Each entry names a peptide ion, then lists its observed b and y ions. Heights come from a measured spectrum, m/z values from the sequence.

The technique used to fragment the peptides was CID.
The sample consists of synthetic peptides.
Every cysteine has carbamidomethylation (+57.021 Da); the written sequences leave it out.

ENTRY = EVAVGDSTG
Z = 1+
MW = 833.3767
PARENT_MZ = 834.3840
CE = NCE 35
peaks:
300.155(6) = b3
379.146(2) = y4
399.224(17) = b4
436.167(17) = y5
456.245(5) = b5
535.236(100) = y6
571.272(27) = b6
606.273(83) = y7
658.304(39) = b7
705.341(9) = y8
759.352(67) = b8

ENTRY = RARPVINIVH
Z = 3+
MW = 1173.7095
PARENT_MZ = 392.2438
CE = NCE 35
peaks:
156.077(15) = y1
255.145(1) = y2
404.251(6) = b7²⁺
460.793(21) = b8²⁺
510.327(100) = b9²⁺

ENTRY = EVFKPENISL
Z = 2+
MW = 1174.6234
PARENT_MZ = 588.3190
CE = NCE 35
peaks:
219.134(100) = y2
229.118(13) = b2
301.171(3) = b5²⁺
332.218(12) = y3
376.187(9) = b3
400.729(3) = y7²⁺
422.714(3) = b7²⁺
446.261(10) = y4
474.263(20) = y8²⁺
479.256(35) = b8²⁺
504.282(42) = b4
522.772(67) = b9²⁺
523.798(29) = y9²⁺
575.304(17) = y5
601.334(3) = b5
672.356(60) = y6
730.377(6) = b6
800.451(45) = y7
844.420(16) = b7
947.520(33) = y8
957.504(92) = b8
1044.536(7) = b9

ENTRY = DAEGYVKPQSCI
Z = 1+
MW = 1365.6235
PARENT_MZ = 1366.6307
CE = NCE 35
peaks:
536.199(28) = b5
604.276(60) = y5
635.267(51) = b6
732.371(72) = y6
763.362(5) = b7
831.439(19) = y7
860.415(5) = b8
988.473(16) = b9
994.503(8) = y8
1051.524(62) = y9
1075.505(13) = b10
1180.567(15) = y10
1235.536(16) = b11
1251.604(100) = y11

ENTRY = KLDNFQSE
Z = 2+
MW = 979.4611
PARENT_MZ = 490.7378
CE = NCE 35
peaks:
148.060(14) = y1
235.092(57) = y2
236.132(5) = b4²⁺
242.186(5) = b2
357.213(10) = b3
363.151(10) = y3
417.211(17) = b7²⁺
471.256(14) = b4
510.219(12) = y4
618.325(19) = b5
624.262(5) = y5
739.289(7) = y6
746.383(100) = b6
833.415(48) = b7

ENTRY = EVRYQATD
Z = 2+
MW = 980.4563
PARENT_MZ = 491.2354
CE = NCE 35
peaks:
229.118(6) = b2
235.092(55) = y2
306.130(15) = y3
377.180(3) = y6²⁺
385.219(9) = b3
424.717(100) = b7²⁺
426.714(6) = y7²⁺
434.188(6) = y4
597.251(6) = y5
676.341(21) = b5
747.378(42) = b6
753.353(15) = y6
848.426(9) = b7

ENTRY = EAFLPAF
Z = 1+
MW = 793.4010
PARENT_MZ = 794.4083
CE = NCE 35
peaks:
237.123(1) = y2
334.176(100) = y3
348.155(11) = b3
447.260(11) = y4
461.239(19) = b4
558.292(3) = b5
594.329(5) = y5
629.329(19) = b6